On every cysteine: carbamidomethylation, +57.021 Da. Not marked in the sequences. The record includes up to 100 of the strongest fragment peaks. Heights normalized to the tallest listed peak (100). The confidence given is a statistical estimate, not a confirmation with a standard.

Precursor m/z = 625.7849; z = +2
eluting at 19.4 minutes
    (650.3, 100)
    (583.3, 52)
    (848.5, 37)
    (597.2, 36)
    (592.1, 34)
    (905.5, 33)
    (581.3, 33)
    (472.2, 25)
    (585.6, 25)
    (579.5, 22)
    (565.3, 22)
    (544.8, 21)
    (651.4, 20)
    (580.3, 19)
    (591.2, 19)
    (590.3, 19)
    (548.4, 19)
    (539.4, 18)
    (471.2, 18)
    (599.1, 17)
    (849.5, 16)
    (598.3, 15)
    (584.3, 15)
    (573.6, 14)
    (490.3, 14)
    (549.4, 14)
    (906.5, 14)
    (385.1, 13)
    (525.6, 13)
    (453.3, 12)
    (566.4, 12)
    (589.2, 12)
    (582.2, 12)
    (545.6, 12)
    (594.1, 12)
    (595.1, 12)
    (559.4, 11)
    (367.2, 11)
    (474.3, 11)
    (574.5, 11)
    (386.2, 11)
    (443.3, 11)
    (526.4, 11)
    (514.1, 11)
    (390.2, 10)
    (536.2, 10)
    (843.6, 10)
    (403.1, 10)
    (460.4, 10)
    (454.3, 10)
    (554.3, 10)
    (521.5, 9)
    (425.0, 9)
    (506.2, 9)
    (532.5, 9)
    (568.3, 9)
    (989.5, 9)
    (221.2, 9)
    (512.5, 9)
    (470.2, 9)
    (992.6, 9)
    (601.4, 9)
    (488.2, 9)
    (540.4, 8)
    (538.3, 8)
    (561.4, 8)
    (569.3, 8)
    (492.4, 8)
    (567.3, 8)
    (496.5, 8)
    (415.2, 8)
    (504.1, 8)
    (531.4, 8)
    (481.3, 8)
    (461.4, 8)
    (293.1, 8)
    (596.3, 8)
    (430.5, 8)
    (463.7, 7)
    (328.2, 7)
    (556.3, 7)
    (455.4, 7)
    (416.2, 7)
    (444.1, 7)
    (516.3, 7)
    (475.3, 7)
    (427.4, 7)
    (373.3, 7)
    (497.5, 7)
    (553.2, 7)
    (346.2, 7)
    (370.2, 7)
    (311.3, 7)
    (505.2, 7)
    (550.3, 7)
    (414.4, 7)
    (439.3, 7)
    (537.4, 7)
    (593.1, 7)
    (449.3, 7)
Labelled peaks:
390.2 y3 +QDK
553.2 y4 +Y
650.3 y5 +P
848.5 y7 +PT
425.0 y7^2
905.5 y8 +G
992.6 y9 +S
525.6 y10^2 +G
346.2 b5
403.1 b6 +G
601.4 b8 +PT
989.5 b11 +PYQ
373.3 y3-NH3
536.2 y4-NH3
328.2 b5-H2O
385.1 b6-H2O
583.3 b8-H2O
584.3 b8-H2O M+1
651.4 y5 M+1
849.5 y7 M+1
906.5 y8 M+1
Best hit: SGGGSGPTPYQDK (confidence 99%)
Modified residues: none; Mass error: -1.8 ppm; Bonds covered: 8 of 12; Protein: Cytochrome-c oxidase (TCDM_01197, V5BA06); Residues: 89-101; Species: Trypanosoma cruzi; Specificity: one end was not made by the enzyme; Residues the ladder does not order: S1-G3, P7-T8, D12-K13

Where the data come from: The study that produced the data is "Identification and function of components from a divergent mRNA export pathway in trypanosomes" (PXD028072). The sample is from Trypanosoma cruzi Dm28c. Recorded for this sample: strain: Dm28c; genotype: wild type. Digestion: trypsin. Data acquired on LTQ Orbitrap XL ETD. Fragment masses are of low resolution, good to about 0.5 m/z.